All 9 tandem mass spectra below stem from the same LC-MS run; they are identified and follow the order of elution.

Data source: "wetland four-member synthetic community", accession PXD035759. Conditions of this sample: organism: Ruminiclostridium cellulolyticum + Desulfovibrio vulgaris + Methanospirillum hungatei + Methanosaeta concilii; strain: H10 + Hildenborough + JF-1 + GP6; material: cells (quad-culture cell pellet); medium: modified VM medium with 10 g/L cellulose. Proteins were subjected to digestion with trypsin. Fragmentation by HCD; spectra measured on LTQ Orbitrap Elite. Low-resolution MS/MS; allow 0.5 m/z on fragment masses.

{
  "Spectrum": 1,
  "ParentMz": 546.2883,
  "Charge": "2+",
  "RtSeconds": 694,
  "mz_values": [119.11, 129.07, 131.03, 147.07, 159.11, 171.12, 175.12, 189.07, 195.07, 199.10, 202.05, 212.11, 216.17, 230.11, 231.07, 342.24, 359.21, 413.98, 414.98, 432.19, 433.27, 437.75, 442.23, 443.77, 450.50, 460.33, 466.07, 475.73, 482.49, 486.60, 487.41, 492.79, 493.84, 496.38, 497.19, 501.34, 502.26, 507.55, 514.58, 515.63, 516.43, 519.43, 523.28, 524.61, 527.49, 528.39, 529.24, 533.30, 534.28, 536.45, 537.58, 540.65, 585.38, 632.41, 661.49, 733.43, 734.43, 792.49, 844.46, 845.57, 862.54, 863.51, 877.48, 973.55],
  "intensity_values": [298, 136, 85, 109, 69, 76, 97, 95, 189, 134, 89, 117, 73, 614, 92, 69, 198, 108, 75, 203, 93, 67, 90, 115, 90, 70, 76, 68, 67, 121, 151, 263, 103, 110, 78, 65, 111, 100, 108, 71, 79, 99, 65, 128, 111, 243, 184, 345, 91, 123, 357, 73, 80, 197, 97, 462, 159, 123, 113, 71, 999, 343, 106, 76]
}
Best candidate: TQETVTGTVR
Conf.: 0.99
What each peak is: y1 (175.12) | a2 (202.05) | b2-H2O (212.11) | b2 (230.11) | b3-NH3 (342.24) | b3 (359.21) | y4 or a4 (432.19) | b4-H2O (442.23) | b4 (460.33) | y5-NH3 (516.43) | y5 (533.30) | y5 iso1 (534.28) | parent-H2O(2+) (537.58) | y6 (632.41) | y7 (733.43) | y7 iso1 (734.43) | y8-H2O (844.46) | y8-H2O iso1 (845.57) | y8 (862.54) | y8 iso1 (863.51) | y9-NH3 (973.55)

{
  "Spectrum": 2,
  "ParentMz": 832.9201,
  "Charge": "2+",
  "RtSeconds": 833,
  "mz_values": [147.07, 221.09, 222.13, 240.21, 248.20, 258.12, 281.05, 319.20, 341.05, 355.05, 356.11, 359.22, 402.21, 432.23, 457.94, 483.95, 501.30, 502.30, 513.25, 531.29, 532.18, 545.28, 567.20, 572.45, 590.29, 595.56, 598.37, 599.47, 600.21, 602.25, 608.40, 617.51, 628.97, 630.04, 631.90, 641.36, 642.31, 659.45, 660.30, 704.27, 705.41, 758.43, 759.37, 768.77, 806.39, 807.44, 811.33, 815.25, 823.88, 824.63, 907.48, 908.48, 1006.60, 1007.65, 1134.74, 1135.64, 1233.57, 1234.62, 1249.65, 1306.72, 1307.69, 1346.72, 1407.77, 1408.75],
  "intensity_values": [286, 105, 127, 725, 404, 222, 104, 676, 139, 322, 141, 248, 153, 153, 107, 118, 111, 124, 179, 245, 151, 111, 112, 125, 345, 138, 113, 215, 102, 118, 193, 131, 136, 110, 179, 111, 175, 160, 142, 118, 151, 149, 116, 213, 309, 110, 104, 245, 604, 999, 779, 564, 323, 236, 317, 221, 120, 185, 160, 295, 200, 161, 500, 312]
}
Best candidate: EKTGDQVTTDSAIATK
Conf.: 0.99
What each peak is: y1 (147.07) | b2-H2O (240.21) | y2 (248.20) | b2 (258.12) | y3 (319.20) | b3 (359.22) | y4 (432.23) | b5-H2O (513.25) | b5 (531.29) | y6 (590.29) | b12(2+) (617.51) | b6-H2O (641.36) | b6-NH3 (642.31) | b6 (659.45) | y7 (705.41) | b7 (758.43) | y8 (806.39) | y8 iso1 (807.44) | parent-H2O(2+) (823.88) | y9 (907.48) | y9 iso1 (908.48) | y10 (1006.60) | y10 iso1 (1007.65) | y11 (1134.74) | y11 iso1 (1135.64) | b12 (1233.57) | y12 (1249.65) | y13 (1306.72) | y13 iso1 (1307.69) | b13 (1346.72) | y14 (1407.77) | y14 iso1 (1408.75)

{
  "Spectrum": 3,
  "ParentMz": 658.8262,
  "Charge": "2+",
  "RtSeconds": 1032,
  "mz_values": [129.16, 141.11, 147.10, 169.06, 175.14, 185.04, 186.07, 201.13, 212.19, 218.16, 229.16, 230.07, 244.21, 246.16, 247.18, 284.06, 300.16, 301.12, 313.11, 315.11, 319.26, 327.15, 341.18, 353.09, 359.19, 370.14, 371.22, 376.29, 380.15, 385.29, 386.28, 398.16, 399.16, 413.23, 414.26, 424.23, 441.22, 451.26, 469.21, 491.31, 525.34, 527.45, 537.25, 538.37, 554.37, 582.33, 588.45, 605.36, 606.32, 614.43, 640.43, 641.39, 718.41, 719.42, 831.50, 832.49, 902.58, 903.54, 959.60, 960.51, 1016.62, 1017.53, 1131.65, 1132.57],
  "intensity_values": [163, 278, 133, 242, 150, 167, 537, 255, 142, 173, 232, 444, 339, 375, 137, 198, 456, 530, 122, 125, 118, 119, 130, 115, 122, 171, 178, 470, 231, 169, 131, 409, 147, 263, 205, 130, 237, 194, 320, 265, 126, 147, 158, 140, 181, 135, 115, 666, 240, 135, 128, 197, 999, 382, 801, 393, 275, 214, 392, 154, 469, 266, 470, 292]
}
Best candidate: ANDGGALLNDGTAK
Conf.: 0.99
What each peak is: y1-H2O (129.16) | y1 (147.10) | b2-NH3 (169.06) | b2 (186.07) | y2 (218.16) | b3-NH3 (284.06) | b3 (301.12) | y3 (319.26) | b4-NH3 (341.18) | y4 (376.29) | b5-NH3 (398.16) | b5-NH3 iso1 (399.16) | b6-NH3 (469.21) | y5 (491.31) | b7-NH3 (582.33) | y6 (605.36) | y6 iso1 (606.32) | y7 (718.41) | y7 iso1 (719.42) | y8 (831.50) | y8 iso1 (832.49) | y9 (902.58) | y10 (959.60) | y10 iso1 (960.51) | y11 (1016.62) | y11 iso1 (1017.53) | y12 (1131.65) | y12 iso1 (1132.57)

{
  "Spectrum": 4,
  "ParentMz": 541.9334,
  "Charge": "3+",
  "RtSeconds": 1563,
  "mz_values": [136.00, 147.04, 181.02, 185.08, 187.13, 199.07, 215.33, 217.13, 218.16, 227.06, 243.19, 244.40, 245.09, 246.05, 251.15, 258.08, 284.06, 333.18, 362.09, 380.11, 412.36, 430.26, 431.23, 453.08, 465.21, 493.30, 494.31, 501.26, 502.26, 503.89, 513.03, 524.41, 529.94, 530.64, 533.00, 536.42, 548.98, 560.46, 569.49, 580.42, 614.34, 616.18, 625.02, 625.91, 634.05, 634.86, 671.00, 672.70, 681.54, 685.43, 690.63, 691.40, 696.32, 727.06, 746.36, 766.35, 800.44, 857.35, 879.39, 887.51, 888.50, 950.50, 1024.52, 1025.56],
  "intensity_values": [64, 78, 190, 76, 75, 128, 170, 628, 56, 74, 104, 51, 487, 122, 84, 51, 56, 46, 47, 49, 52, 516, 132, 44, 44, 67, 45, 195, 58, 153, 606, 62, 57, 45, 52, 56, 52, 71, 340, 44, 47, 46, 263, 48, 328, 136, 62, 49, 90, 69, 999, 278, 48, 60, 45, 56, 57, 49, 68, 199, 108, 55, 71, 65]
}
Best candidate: DELEIHSDAIAPGEK
Conf.: 0.99
What each peak is: y1 (147.04) | a2 (217.13) | b2-H2O (227.06) | b2 (245.09) | y5(2+) (251.15) | y3 (333.18) | y4 (430.26) | y4 iso1 (431.23) | y5 (501.26) | y5 iso1 (502.26) | y10-H2O(2+) or y14(3+) (503.89) | y10(2+) (513.03) | y11(2+) (569.49) | y6 (614.34) | y12-H2O(2+) (625.02) | y12(2+) (634.05) | y13-H2O(2+) (681.54) | y7 (685.43) | y13(2+) (690.63) | y8 (800.44) | y9 (887.51) | y9 iso1 (888.50) | y10 (1024.52)

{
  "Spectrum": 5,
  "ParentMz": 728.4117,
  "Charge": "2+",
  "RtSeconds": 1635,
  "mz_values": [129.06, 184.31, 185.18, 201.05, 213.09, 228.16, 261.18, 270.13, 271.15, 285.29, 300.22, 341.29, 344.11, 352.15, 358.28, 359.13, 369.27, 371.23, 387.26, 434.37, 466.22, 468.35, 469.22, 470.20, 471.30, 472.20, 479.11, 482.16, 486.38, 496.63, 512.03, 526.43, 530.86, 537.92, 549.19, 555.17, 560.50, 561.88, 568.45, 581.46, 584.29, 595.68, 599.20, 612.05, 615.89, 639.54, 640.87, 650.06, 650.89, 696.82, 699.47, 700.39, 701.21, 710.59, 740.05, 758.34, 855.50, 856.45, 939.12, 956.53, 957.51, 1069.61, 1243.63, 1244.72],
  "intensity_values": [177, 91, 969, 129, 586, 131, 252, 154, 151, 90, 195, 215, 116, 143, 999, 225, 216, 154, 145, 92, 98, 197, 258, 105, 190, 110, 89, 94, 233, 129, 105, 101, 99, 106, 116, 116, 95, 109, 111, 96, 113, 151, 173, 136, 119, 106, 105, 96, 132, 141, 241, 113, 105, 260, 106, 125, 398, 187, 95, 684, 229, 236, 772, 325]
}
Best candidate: LVSSLTGVNVQPNK
Conf.: 0.99
What each peak is: y1-H2O (129.06) | a2 (185.18) | b2 (213.09) | y2 (261.18) | b3 (300.22) | y3 (358.28) | y3 iso1 (359.13) | b4-H2O (369.27) | b4 (387.26) | y4-H2O (468.35) | y4 (486.38) | y6 (699.47) | y6 iso1 (700.39) | y8 (855.50) | y8 iso1 (856.45) | y9 (956.53) | y9 iso1 (957.51) | y10 (1069.61) | y12 (1243.63) | y12 iso1 (1244.72)

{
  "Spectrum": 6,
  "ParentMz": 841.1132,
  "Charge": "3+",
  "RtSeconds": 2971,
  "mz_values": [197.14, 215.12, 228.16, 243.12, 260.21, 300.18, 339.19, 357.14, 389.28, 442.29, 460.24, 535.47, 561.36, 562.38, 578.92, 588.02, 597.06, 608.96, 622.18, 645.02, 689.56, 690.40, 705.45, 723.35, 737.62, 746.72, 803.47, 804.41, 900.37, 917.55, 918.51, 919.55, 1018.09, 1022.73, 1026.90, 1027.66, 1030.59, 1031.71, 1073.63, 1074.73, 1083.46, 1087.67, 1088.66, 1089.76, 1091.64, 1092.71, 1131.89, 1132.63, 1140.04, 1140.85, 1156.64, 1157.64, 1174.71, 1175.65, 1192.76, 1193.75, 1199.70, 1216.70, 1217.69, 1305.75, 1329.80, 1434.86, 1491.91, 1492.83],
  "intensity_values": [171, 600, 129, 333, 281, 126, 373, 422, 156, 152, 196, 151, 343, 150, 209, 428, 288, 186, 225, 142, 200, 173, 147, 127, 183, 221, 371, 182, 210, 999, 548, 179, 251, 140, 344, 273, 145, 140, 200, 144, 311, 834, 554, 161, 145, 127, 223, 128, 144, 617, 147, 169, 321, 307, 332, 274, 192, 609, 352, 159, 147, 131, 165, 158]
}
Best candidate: ELNLSGIHNLTIEGINNQTAEIK
Conf.: 0.99
What each peak is: a2 (215.12) | b2 (243.12) | y2 (260.21) | b3-H2O (339.19) | b3 (357.14) | y3 (389.28) | y4-H2O or a4 (442.29) | y4 (460.24) | y5 (561.36) | y5 iso1 (562.38) | b11-H2O(2+) (588.02) | b11(2+) (597.06) | y11(2+) (608.96) | y6 (689.56) | b14-H2O(2+) (737.62) | b14(2+) (746.72) | y7 (803.47) | y7 iso1 (804.41) | y8 (917.55) | y8 iso1 (918.51) | b19-H2O(2+) (1022.73) | y19(2+) (1026.90) | y9 (1030.59) | b10-H2O (1073.63) | b10-H2O iso1 (1074.73) | y20(2+) (1083.46) | y10 (1087.67) | y10 iso1 (1088.66) | b10 (1091.64) | b10 iso1 (1092.71) | b21(2+) (1131.89) | y21(2+) (1140.04) | b11-H2O (1174.71) | b11 (1192.76) | b11 iso1 (1193.75) | y11 (1216.70) | y11 iso1 (1217.69) | b12 (1305.75) | y12 (1329.80) | b13 (1434.86) | b14 (1491.91) | b14 iso1 (1492.83)

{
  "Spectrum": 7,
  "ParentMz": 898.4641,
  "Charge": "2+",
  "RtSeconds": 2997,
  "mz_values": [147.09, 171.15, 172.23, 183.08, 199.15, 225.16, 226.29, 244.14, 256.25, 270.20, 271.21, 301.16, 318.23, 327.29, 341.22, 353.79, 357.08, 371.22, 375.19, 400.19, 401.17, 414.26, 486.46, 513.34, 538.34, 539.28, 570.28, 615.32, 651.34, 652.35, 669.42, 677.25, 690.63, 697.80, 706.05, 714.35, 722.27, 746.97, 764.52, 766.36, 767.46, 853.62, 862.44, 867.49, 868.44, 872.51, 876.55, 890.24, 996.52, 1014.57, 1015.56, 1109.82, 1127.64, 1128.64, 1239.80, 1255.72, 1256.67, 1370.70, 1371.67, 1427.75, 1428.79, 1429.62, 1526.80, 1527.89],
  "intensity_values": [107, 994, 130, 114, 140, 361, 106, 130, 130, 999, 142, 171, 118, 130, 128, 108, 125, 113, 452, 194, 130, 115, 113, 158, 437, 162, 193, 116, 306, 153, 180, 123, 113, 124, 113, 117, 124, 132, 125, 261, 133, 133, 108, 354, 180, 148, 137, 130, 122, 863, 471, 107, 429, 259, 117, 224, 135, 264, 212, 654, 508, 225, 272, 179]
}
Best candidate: VAVVGDQIFTDIYGGNK
Conf.: 0.99
What each peak is: y1 (147.09) | b2 (171.15) | y2-NH3 (244.14) | b3 (270.20) | y3-NH3 (301.16) | y3 (318.23) | a4 (341.22) | y4 (375.19) | a6 (513.34) | y5 (538.34) | y5 iso1 (539.28) | y6 (651.34) | b7 (669.42) | y13(2+) (714.35) | b8-H2O (764.52) | y7 (766.36) | y7 iso1 (767.46) | y8 (867.49) | y8 iso1 (868.44) | y9-H2O (996.52) | y9 (1014.57) | y9 iso1 (1015.56) | y10 (1127.64) | y11 (1255.72) | y11 iso1 (1256.67) | y12 (1370.70) | y12 iso1 (1371.67) | y13 (1427.75) | y13 iso1 (1428.79) | y14 (1526.80) | y14 iso1 (1527.89)

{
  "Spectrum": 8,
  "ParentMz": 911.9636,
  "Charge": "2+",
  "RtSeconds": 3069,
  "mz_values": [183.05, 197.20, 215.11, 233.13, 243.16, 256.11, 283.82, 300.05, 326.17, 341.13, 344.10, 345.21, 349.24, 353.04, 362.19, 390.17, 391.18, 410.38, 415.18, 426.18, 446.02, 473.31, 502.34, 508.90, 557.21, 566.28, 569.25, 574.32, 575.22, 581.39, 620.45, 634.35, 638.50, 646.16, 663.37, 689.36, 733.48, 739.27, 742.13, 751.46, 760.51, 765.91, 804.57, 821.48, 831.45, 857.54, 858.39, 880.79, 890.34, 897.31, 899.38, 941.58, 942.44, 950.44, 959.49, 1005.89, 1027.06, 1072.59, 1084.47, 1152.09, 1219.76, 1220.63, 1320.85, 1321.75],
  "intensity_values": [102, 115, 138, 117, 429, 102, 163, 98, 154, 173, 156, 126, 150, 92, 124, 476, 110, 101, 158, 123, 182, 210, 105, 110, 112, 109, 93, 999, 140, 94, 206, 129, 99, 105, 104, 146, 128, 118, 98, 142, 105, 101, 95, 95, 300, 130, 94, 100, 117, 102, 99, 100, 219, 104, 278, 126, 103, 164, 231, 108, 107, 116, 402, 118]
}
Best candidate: IEFITFIQAADPQDSK
Conf.: 0.99
What each peak is: a2 (215.11) | b2 (243.16) | y3 (349.24) | a3 (362.19) | b3 (390.17) | b3 iso1 (391.18) | y5 (574.32) | y5 iso1 (575.22) | y6 (689.36) | b6-H2O (733.48) | b6 (751.46) | y7 (760.51) | y8 (831.45) | y9-NH3 (942.44) | y9 (959.49) | y10 (1072.59) | y11 (1219.76) | y12 (1320.85) | y12 iso1 (1321.75)

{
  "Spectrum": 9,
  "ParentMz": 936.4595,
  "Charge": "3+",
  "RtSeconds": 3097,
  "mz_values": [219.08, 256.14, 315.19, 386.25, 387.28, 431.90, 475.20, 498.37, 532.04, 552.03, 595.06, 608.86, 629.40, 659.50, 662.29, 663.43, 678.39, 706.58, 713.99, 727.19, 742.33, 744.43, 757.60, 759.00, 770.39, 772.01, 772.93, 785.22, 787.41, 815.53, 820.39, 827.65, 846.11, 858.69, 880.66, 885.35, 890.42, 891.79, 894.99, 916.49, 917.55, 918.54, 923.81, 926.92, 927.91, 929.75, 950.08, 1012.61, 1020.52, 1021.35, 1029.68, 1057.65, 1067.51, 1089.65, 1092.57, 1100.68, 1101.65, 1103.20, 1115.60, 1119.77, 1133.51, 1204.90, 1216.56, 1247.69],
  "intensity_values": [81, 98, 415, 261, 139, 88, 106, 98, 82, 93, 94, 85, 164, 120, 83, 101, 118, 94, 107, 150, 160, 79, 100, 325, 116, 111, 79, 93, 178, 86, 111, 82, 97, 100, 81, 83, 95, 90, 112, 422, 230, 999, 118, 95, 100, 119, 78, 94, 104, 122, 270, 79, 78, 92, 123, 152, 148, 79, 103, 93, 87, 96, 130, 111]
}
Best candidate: ESGLELDEFLTGPTAM[Oxidation]AISSADAVAPAK
Conf.: 0.99
What each peak is: b3-H2O (256.14) | y3 (315.19) | y4 (386.25) | b5-H2O (498.37) | b6 (629.40) | y8 (742.33) | b7 (744.43) | y16(2+) (759.00) | b15-H2O(2+) (772.01) | y17(2+) (787.41) | y10 (916.49) | y10 iso1 (917.55) | y11-NH3 (1012.61) | b9 (1020.52) | y11 (1029.68) | y12 (1100.68) | b10-H2O (1115.60) | b10 (1133.51) | y13 (1247.69)